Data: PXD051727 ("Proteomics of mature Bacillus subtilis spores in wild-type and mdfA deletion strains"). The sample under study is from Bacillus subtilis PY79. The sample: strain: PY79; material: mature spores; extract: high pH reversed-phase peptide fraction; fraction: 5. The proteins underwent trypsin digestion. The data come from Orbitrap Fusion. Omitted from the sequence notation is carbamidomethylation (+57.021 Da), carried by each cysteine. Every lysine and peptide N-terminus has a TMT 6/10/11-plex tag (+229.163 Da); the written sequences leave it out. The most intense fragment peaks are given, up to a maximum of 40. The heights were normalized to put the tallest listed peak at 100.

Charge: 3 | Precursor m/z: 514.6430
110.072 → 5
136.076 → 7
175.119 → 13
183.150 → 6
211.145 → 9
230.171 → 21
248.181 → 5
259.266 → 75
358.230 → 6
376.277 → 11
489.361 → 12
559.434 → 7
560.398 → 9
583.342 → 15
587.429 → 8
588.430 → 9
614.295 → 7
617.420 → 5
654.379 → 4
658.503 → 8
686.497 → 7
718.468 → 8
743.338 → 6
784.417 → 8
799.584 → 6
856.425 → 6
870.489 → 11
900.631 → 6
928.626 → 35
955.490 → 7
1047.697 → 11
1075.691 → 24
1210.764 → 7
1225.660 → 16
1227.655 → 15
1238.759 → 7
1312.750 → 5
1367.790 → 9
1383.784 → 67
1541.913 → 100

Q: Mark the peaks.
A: 175.12 y1 | 614.30 y4 | 743.34 y5 | 856.43 y6 | 955.49 y7 | 587.43 b1 | 686.50 b2 | 799.58 b3 | 928.63 b4 | 1075.69 b5 | 1238.76 b6 | 1367.79 b7 | 559.43 a1 | 658.50 a2 | 900.63 a4 | 1047.70 a5 | 1210.76 a6 | 1541.91 p | 136.08 immonium Y | 230.17 whole tag

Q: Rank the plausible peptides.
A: KVIEFYER
Confidence in the match: 99%
Other candidates: none in contention

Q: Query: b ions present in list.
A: b1, b2, b3, b4, b5, b6 and b7.

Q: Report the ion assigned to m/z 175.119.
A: It is y1 at m/z 175.119: the last residue (R), charge 1+.